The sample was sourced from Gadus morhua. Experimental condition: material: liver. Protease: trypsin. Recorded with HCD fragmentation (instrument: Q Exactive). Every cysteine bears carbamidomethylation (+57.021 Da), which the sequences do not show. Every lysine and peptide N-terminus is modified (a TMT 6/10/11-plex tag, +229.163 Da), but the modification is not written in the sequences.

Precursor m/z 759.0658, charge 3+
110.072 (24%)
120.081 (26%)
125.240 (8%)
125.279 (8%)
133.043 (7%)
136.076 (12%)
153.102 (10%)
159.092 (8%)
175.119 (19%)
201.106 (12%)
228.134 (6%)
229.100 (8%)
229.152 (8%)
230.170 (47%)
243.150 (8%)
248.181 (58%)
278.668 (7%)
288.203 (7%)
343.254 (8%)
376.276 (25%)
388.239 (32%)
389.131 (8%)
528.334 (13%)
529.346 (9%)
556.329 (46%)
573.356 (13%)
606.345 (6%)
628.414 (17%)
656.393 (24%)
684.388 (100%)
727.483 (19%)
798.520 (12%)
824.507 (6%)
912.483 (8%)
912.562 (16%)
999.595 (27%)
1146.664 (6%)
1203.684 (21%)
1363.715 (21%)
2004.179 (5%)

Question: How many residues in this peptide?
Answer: Number of residues: 19.

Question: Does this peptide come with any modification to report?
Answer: Negative.

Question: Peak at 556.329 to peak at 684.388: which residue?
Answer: The residue mass of glutamine (Q) is 128.059, which matches the gap of 128.059.

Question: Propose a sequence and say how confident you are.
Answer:
1. GTPAQPMCGFSNAVVQILR: 99%

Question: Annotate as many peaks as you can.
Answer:
y1 175.119
y2 288.203
y4 529.346
y5 628.414
y6 727.483
y7 798.520
y8 912.562
y9 999.595
y10 1146.664
y11 1203.684
y12 1363.715
b2 388.239
b4 556.329
b5 684.388
b7 912.483
a4 528.334
a5 656.393
int PM-CO 201.106
int VQ 228.134
int PM 229.100
int PMC 389.131
imm F 120.081
imm C(cam) 133.043
whole tag 230.170